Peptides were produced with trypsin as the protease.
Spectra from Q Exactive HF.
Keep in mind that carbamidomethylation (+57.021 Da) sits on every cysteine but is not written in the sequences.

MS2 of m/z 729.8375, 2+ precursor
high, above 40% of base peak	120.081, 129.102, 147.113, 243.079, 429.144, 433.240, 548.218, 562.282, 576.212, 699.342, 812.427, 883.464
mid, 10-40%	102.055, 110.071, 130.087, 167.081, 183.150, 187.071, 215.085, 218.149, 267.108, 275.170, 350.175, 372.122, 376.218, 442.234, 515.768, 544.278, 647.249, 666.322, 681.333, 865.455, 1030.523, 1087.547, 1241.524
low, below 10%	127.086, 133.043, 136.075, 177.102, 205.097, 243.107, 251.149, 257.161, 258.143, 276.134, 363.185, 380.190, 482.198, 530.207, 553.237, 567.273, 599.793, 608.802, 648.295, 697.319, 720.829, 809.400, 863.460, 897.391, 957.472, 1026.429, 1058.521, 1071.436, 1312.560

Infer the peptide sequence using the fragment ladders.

The precursor ion at m/z 729.8375 carries charge 2+, so its neutral mass is 1457.660 Da.

The y series is read from the C-terminus and starts from water plus a proton (19.018):
y1 147.113: +128.095 = K
y2 218.149: +71.036 = A
y3 275.170: +57.021 = G
y4 376.218: +101.048 = T
y5 433.240: +57.022 = G
y6 562.282: +129.042 = E
y7 699.342: +137.060 = H
y8 812.427: +113.085 = L/I
y9 883.464: +71.037 = A
y10 1030.523: +147.059 = F
y11 1087.547: +57.024 = G
Last y ion to MH+: 371.12 = residues not identified by this step

b fragments, read from the N-terminus, starting with one proton (1.007):
b 243.079: +242.072 = residues not identified by this step
b 372.122: +129.043 = E
b 429.144: +57.022 = G
b 576.212: +147.068 = F
b 647.249: +71.037 = A
b 897.391: +250.142 = possibly H + L/I (order not shown)
b 1026.429: +129.038 = E
b 1241.524: +215.095 = possibly N + T, or Q + S (order not shown)
b 1312.560: +71.036 = A
From the last b ion to the whole peptide (MH+ - H2O): 128.10 = K

Sequence with mass gaps: <242.072>EGFALHEGTGAK. Read L as L or I.

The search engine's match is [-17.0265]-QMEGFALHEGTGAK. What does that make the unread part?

[-17.0265]-QM accounts for the 242.072 gap (calc. 242.073).
Whole peptide: calculated 1457.661 Da, measured 1457.660.

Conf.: 0.99
Fragment annotation: 102.055 (Imm-E), 110.071 (Imm-H), 120.081 (Imm-F), 129.102 (y1-H2O), 130.087 (y1-NH3), 147.113 (y1), 177.102 (GF-CO internal), 187.071 (EG internal), 205.097 (GF internal), 215.085 (a2), 218.149 (y2), 243.079 (b2), 251.149 (LH internal), 257.161 (y3-H2O), 258.143 (y3-NH3), 267.108 (HE internal), 275.170 (y3), 276.134 (GFA internal), 350.175 (y7++), 372.122 (b3), 376.218 (y4), 380.190 (LHE internal), 429.144 (b4), 433.240 (y5), 442.234 (y9++), 515.768 (y10++), 544.278 (y11++), 548.218 (a5), 562.282 (y6), 576.212 (b5), 599.793 (y12-H2O++), 608.802 (y12++), 647.249 (b6), 681.333 (y7-H2O), 699.342 (y7), 720.829 (precursor-H2O++), 812.427 (y8), 865.455 (y9-H2O), 883.464 (y9), 897.391 (b8), 1026.429 (b9), 1030.523 (y10), 1087.547 (y11), 1241.524 (b12), 1312.560 (b13)